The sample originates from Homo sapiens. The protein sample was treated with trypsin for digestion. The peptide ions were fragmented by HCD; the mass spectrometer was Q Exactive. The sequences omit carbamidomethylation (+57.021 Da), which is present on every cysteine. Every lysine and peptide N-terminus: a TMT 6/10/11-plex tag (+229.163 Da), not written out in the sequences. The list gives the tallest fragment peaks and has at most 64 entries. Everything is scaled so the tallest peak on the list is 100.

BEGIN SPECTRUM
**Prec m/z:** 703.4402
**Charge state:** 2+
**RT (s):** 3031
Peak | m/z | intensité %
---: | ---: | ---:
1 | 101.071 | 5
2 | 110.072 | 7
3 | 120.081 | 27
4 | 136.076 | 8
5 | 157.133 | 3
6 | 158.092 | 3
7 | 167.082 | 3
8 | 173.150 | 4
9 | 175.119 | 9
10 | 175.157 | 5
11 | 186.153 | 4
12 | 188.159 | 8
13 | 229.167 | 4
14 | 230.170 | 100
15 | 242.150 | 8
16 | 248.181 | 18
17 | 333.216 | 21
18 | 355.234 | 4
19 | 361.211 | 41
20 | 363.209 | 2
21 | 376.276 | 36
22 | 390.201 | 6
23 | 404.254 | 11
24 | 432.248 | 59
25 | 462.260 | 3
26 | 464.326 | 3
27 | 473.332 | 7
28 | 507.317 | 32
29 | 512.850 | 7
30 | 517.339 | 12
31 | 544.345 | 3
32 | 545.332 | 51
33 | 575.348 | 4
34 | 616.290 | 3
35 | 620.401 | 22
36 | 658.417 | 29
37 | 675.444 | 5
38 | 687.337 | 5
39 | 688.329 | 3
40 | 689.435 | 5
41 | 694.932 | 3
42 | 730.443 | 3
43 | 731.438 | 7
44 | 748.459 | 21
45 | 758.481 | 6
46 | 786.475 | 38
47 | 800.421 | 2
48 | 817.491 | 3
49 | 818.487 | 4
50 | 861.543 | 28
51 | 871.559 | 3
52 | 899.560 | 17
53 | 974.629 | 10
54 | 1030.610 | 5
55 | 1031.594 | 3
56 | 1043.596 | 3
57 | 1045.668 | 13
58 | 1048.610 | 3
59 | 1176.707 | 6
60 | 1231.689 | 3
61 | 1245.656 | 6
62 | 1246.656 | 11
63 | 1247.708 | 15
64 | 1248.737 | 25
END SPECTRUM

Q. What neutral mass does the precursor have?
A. Mass (neutral) 1404.866 Da, computed as (m/z − 1.00728) × 2.

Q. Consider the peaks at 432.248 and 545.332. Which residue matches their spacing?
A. The peaks are 113.084 apart, matching leucine or isoleucine (L/I) with residue mass 113.084.

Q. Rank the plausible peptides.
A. MAILQIMK
Match confidence: almost certain

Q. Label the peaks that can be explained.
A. 101.071 imm. Q; 230.170 whole tag; 242.150 internal LQ; 333.216 a(1); 355.234 internal ILQ; 361.211 b(1); 376.276 y(1); 404.254 a(2); 432.248 b(2); 507.317 y(2); 517.339 a(3); 545.332 b(3); 620.401 y(3); 658.417 b(4); 694.932 prec-NH3++; 731.438 y(4)-NH3; 748.459 y(4); 758.481 a(5); 786.475 b(5); 861.543 y(5); 871.559 a(6); 899.560 b(6); 974.629 y(6); 1030.610 b(7); 1045.668 y(7)

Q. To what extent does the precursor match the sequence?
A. Referenced to the computed m/z of 703.4374, the error is +4.0 ppm.

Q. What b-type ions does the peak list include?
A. b1, b2, b3, b4, b5, b6 and b7.

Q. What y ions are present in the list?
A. y1, y2, y3, y4, y5, y6 and y7.